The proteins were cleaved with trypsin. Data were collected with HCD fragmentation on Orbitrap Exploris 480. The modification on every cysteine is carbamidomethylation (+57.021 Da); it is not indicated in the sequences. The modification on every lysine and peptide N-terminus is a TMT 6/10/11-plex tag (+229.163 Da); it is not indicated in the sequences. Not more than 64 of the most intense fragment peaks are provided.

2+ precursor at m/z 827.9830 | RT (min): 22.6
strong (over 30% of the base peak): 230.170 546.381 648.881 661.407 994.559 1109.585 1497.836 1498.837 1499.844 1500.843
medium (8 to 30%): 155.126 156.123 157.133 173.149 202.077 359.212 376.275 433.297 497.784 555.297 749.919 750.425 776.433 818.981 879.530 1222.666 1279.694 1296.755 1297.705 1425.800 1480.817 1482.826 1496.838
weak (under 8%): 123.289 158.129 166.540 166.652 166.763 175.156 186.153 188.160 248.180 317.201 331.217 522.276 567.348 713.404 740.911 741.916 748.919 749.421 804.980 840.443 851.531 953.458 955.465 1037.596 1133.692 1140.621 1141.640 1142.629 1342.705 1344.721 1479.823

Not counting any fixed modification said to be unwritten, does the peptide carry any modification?
None.

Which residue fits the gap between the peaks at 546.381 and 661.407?
The gap comes to 115.026. The residue that fits is aspartate (D), residue mass 115.027.

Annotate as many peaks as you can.
mz,ion
376.275,y1 +K
433.297,y2 +G
546.381,y3 +L
661.407,y4 +D
776.433,y5 +D
1133.692,y6 +K
567.348,y6 2+
1296.755,y7 +Y
648.881,y7 2+
359.212,b1 +E
522.276,b2 +Y
879.530,b3 +K
994.559,b4 +D
497.784,b4 2+
1109.585,b5 +D
555.297,b5 2+
1222.666,b6 +L
1279.694,b7 +G
331.217,a1
851.531,a3
818.981,p-H2O 2+
230.170,tag ion

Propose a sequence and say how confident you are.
{"EYKDDLGK": "99%"}

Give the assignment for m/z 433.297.
The ion y2 gives the peak at m/z 433.297; it corresponds to the last 2 residues (GK), charge 1+.

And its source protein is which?
aldehyde dehydrogenase (NAD(+)) (EG352_02380, A0A1Z3VZU3, Chryseobacterium indologenes), residues 96 to 103; it is shared, with other genes numbering 2.